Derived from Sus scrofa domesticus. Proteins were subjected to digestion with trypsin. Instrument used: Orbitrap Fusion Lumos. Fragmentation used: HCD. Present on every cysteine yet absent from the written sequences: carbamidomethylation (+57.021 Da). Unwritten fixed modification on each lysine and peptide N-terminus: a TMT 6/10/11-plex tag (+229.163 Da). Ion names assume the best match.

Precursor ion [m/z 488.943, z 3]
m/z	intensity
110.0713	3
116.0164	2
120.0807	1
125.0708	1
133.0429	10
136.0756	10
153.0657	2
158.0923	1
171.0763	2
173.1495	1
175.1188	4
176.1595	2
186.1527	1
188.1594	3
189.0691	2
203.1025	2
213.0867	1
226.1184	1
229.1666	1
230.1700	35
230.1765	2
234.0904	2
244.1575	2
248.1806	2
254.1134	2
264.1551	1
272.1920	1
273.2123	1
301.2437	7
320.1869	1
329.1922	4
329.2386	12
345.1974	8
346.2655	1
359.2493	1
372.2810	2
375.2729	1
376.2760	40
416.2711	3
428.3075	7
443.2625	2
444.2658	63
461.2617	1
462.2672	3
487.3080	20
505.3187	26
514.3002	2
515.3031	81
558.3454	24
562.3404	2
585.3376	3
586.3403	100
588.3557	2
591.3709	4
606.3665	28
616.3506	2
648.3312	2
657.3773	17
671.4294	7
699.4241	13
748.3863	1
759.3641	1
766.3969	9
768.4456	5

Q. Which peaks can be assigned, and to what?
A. 376.28 [y1], 505.32 [y2], 606.37 [y3], 766.40 [y4], 329.24 [b1], 444.27 [b2], 515.30 [b3], 586.34 [b4], 699.42 [b5], 359.25 [y1-NH3], 244.16 [y2-H2O 2+], 588.36 [y3-H2O], 748.39 [y4-H2O], 301.24 [a1], 416.27 [a2], 487.31 [a3], 558.35 [a4], 671.43 [a5], 133.04 [imm. C(cam)], 230.17 [whole tag]

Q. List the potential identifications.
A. VDAALCTEK
Confidence: 99%

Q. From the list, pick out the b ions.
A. b1, b2, b3, b4 and b5.

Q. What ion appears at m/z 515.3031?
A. The ion b3 gives the peak at m/z 515.3031; it corresponds to the first 3 residues (VDA), charge 1+.